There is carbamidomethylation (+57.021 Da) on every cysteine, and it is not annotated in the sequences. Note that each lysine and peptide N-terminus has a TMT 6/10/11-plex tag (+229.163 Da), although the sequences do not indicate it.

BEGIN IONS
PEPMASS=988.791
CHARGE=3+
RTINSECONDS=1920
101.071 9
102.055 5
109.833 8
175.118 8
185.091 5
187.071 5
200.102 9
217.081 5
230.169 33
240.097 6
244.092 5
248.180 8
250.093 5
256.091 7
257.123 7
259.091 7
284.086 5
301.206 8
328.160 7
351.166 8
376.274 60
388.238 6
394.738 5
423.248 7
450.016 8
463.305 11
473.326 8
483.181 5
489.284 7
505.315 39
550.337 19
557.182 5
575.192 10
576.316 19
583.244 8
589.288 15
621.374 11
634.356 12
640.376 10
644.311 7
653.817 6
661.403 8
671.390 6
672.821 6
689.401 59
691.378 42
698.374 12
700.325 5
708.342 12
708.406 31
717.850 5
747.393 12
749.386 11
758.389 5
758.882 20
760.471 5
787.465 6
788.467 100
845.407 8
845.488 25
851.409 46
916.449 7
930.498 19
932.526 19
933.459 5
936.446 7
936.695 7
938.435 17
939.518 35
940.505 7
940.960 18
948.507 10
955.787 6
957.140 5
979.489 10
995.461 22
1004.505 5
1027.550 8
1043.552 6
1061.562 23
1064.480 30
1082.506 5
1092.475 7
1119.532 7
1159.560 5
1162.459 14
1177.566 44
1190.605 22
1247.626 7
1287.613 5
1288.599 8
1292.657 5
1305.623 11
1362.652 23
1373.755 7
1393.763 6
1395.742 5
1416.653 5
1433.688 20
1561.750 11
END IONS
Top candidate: ASTSLVGSEEGDAQQLS(+79.97)GSCGEEK
Confidence: 99%
PTMs: phosphorylation on S17
Calculated monoisotopic mass: 2963.3473 Da
Share of listed intensity explained: 61%
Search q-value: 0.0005
Protein: DIS3-like exonuclease 2 (dis3l2, A0AC58HA98)
Protein's organism: Danio rerio
Peaks accounted for: y(1) (376.274), y(2) (505.315), y(3) (634.356), y(4) (691.378), y(5) (851.409), y(6) (938.435), y(7) (995.461), y(8) (1162.459), b(1) (301.206), b(2) (388.238), b(3) (489.284), b(4) (576.316), b(5) (689.401), b(6) (788.467), b(7) (845.488), b(8) (932.526), b(9) (1061.562), b(10) (1190.605), b(11) (1247.626), b(12) (1362.652), b(13) (1433.688), b(14) (1561.750), y(8)-98 (1064.480), y(9)-98 (1177.566), y(9)-98^2 (589.288), y(10)-98 (1305.623), b(5)-18 (671.390), b(9)-18 (1043.552), a(5) (661.403), a(6) (760.471), int. EG (187.071), int. AQ (200.102), int. SE (217.081), int. GDA (244.092), int. QQ (257.123), int. EE (259.091), int. AQQ (328.160), imm Q (101.071), imm E (102.055), whole tag (230.169)

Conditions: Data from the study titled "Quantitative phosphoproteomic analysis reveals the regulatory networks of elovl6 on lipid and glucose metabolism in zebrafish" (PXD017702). organism=Danio rerio. For digestion, trypsin was used. Spectra were recorded on Q Exactive Plus using HCD fragmentation.